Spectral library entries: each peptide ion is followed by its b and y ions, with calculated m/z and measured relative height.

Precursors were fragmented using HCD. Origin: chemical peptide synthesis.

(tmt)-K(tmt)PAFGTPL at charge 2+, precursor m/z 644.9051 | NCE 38
229.155; 100 y2 | 330.202; 4 y3 | 451.797; 14 b4(2+) | 480.308; 36 b5(2+) | 530.831; 45 b6(2+) |
579.358; 1 b7(2+) | 587.428; 35 b1 | 702.382; 3 y7 | 755.518; 3 b3 | 902.586; 3 b4 |
959.608; 6 b5 | 1060.656; 9 b6

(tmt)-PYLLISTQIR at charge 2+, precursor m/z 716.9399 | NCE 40
175.119; 78 y1 | 288.203; 11 y2 | 327.223; 3 b1 | 416.262; 9 y3 | 490.286; 56 b2 |
517.309; 10 y4 | 603.370; 78 b3 | 604.341; 27 y5 | 716.454; 100 b4 | 829.539; 32 b5 |
830.509; 34 y7 | 916.570; 14 b6 | 943.594; 16 y8 | 1017.618; 3 b7 | 1106.657; 13 y9 |
1145.677; 3 b8

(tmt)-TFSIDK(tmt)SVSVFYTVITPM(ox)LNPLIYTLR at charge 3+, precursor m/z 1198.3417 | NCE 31
175.119; 8 y1 | 552.314; 8 y4 | 668.897; 17 b8(2+) | 673.879; 25 y11(2+) | 712.414; 8 b9(2+) |
724.403; 17 y12(2+) | 761.948; 42 b10(2+) | 793.429; 17 b5 | 835.482; 75 b11(2+) | 875.535; 25 y7 |
917.014; 75 b12(2+) | 967.537; 100 b13(2+) | 989.578; 17 y8 | 1017.072; 92 b14(2+) | 1073.614; 100 b15(2+) |
1102.662; 17 y9 | 1124.137; 100 b16(2+) | 1346.750; 83 y11 | 1447.798; 42 y12 | 1560.882; 25 y13